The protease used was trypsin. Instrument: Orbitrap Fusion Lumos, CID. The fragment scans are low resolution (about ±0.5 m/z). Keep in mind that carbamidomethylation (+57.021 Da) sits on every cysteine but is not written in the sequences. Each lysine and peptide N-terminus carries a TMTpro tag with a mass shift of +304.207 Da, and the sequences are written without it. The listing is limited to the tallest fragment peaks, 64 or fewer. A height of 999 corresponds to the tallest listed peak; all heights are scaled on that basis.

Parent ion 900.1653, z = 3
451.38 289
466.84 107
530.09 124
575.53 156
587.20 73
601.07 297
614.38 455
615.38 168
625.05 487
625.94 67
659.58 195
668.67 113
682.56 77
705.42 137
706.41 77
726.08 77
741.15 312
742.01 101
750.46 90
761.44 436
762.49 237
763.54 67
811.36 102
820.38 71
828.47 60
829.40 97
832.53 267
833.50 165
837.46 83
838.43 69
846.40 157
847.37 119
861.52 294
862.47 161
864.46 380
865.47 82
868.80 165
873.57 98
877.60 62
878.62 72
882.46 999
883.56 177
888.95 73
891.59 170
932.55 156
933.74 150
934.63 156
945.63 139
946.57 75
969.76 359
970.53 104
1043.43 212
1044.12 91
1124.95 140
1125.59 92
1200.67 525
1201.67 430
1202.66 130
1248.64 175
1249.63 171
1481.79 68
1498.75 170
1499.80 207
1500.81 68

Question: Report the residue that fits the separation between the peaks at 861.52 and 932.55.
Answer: The residue matching the gap of 71.03 is alanine (A), residue mass 71.04.

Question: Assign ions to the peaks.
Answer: y1 = 451.38; y2 = 614.38; y3 = 761.44; y4 = 832.53; y5 = 945.63; y8 = 1200.67; y8^2+ = 601.07; y9^2+ = 682.56; y10^2+ = 726.08; b4 = 705.42; b6 = 861.52; b7 = 932.55; b10 = 1248.64; b10^2+ = 625.05; b11^2+ = 668.67; b12 = 1498.75; b15^2+ = 877.60; b17^2+ = 969.76; b11-H2O^2+ = 659.58; b12-H2O^2+ = 741.15; y2 isotope = 615.38; b4 isotope = 706.41; y4 isotope = 833.50; b6 isotope = 862.47; y5 isotope = 946.57; y8 isotope = 1201.67; b10 isotope = 1249.63

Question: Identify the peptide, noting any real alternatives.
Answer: SSLIGVACGVSYPSALAFYK, 99%

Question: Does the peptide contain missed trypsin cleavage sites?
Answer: There are none.

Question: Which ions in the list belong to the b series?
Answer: b4, b6, b7, b10, b11, b12, b15 and b17.